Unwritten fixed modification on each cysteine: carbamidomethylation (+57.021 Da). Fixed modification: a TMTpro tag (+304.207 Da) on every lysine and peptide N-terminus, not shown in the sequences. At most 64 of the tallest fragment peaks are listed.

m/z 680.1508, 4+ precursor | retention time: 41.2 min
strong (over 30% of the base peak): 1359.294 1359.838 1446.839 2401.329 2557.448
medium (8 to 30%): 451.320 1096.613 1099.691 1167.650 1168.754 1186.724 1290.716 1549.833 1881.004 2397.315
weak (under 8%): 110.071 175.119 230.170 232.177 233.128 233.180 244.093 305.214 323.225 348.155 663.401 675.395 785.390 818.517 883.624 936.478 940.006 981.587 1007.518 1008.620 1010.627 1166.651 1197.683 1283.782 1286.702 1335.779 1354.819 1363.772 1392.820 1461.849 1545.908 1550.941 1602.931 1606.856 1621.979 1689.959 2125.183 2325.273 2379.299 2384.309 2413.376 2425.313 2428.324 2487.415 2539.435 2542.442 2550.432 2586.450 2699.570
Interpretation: EKDDAPVADGVEKK (firm, 99%)
Elemental formula: C95[13C]28H205N21[15N]8O37 | Theoretical neutral mass: 2716.5753 Da | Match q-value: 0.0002 | Protein match: Neuromodulin (Gap43, P07936) | Residues: 68-81 | Species: Rattus norvegicus | Measured neutral mass: 2716.574 Da | Stretches of unproven order: E1-D3, P6-V7, V11-E12
Annotated peaks: 1359.294 = precursor++; 1096.613 = b4; 1168.754 = y5; 451.320 = y1; 1549.833 = b9; 1167.650 = b5; 1621.979 = y10; 1550.941 = y9; 1363.772 = b7; 305.214 = intact tag; 1354.819 = y7; 981.587 = b3; 1283.782 = y6; 1606.856 = b10; 883.624 = y2; 1335.779 = a7

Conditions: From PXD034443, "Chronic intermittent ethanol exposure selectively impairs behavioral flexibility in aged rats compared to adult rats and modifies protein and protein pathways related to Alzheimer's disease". Origin (species): Rattus norvegicus. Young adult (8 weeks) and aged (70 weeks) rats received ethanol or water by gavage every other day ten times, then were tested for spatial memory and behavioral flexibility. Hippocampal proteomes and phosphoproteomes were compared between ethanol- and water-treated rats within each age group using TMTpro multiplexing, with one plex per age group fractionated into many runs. Recorded for this sample: material: hippocampus; time: aged (70 weeks old at start); tmt mix: ethanol gavage and water gavage rats; fraction: 1. The protease here was trypsin. Instrument for these spectra: Q Exactive HF.